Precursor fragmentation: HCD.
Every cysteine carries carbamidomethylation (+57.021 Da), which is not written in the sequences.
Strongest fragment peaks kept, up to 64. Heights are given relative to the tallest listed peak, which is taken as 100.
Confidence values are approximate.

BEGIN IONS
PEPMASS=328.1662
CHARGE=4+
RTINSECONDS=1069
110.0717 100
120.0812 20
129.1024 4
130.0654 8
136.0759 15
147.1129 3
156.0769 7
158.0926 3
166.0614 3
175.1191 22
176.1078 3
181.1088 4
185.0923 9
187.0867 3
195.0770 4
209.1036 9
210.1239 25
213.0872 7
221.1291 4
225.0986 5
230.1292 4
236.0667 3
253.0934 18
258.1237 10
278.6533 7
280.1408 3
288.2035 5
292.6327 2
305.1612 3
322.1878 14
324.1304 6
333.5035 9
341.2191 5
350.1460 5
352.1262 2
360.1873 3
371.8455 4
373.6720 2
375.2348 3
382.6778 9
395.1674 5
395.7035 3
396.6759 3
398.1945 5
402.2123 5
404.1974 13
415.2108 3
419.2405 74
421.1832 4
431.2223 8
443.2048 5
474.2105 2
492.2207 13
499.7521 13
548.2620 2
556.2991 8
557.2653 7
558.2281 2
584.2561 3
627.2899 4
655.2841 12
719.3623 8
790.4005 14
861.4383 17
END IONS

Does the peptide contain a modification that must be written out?
No reportable modification.

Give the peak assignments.
110.0717 imm. H; 419.2405 y(3); 210.1239 y(3)++; 175.1191 y(1); 120.0812 imm. F; 253.0934 int(DH); 861.4383 y(7); 136.0759 imm. Y; 790.4005 y(6); 322.1878 y(2); 404.1974 y(10)+++; 499.7521 y(8)++; 492.2207 int(PDHAA); 655.2841 int(PDHAAY); 185.0923 int(PD-CO); 333.5035 y(8)+++; 209.1036 int(HA); 719.3623 y(5); 431.2223 y(7)++; 556.2991 y(4); 278.6533 y(4)++; 213.0872 int(PD); 557.2653 y(9)++; 324.1304 int(DHA); 395.1674 int(DHAA); 350.1460 int(PDH); 443.2048 int(HAAY); 402.2123 y(3)-NH3; 225.0986 int(DH-CO); 371.8455 y(9)+++; 421.1832 int(PDHA); 181.1088 int(HA-CO); 158.0926 y(1)-NH3; 395.7035 y(6)++; 280.1408 int(HAA); 305.1612 y(2)-NH3; 360.1873 y(5)++; 548.2620 y(9)-H2O++

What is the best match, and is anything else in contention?
VPDHAAYHPFR (confident)

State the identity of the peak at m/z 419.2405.
The ion y(3) accounts for m/z 419.2405: the last 3 residues (PFR), charge 1+.

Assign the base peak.
m/z 110.0717 represents imm. H, namely the immonium ion of histidine.

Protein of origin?
Inter-alpha-trypsin inhibitor heavy chain H4 (ITIH4, Q14624), residues 678 to 688.

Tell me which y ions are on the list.
y1, y2, y3, y4, y5, y6, y7, y8, y9 and y10.